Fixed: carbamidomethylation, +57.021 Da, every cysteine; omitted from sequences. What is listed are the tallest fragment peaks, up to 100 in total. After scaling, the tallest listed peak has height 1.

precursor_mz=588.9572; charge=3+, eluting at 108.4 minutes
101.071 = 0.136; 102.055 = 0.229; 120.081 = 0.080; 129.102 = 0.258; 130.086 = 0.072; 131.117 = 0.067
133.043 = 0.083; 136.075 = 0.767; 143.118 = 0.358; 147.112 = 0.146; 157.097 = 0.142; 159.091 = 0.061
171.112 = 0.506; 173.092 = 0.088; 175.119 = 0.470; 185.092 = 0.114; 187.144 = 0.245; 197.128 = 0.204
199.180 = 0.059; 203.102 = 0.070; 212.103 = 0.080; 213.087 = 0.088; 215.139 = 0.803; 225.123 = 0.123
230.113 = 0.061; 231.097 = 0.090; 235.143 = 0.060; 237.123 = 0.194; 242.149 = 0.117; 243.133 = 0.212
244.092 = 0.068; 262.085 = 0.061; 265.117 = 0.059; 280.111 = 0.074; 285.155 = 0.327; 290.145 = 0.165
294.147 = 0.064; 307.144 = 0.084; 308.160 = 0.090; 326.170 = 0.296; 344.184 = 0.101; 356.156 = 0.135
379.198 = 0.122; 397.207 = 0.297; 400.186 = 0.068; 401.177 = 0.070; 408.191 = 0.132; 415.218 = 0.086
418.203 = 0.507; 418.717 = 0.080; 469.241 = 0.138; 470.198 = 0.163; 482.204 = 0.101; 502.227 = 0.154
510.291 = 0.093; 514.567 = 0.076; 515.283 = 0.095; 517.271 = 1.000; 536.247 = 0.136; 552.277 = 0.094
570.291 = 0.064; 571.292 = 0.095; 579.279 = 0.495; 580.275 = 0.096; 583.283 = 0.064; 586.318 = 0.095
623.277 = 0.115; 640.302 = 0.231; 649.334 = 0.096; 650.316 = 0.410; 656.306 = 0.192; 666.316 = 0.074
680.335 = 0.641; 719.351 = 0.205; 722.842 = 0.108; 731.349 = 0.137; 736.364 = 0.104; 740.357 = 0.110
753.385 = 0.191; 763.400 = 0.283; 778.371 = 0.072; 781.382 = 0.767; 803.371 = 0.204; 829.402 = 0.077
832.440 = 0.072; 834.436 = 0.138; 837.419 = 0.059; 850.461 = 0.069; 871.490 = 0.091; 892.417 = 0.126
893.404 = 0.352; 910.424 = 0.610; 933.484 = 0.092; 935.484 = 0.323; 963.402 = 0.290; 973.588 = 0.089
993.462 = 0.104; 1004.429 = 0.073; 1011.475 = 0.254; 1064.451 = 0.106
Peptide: VANPSGNLTETYVQDR picked at isotope +1 - very likely
Chemical formula: C74H118N22O28
Explained intensity: 59%
From protein: Filamin-A (FLNA, P21333)
Location: 1297-1312
Species: Homo sapiens
Matched peaks: 101.071 imm(Q), 102.055 imm(E), 136.075 imm(Y), 143.118 a_2, 157.097 int. PS-CO, 171.112 b_2, 175.119 y_1, 185.092 int. PS, 187.144 int. LT-CO, 197.128 int. LT-H2O, 203.102 int. TE-CO, 212.103 int. NP, 213.087 int. TE-H2O, 215.139 int. LT, 231.097 int. TE, 237.123 int. TY-CO, 244.092 int. QD, 265.117 int. TY, 285.155 b_3, 290.145 y_2, 326.170 int. LTE-H2O, 344.184 int. LTE, 356.156 int. NPSG, 401.177 y_3-NH3, 418.203 y_3, 469.241 b_5, 517.271 y_4, 623.277 b_7-NH3, 640.302 b_7, 680.335 y_5, 731.349 y_13-H2O^2, 736.364 b_8-NH3, 740.357 y_13^2, 753.385 b_8, 781.382 y_6, 892.417 y_7-H2O, 893.404 y_7-NH3, 910.424 y_7, 993.462 y_8-H2O, 1011.475 y_8

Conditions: This one is from Homo sapiens. Proteins were subjected to digestion with trypsin. Fragmentation by HCD.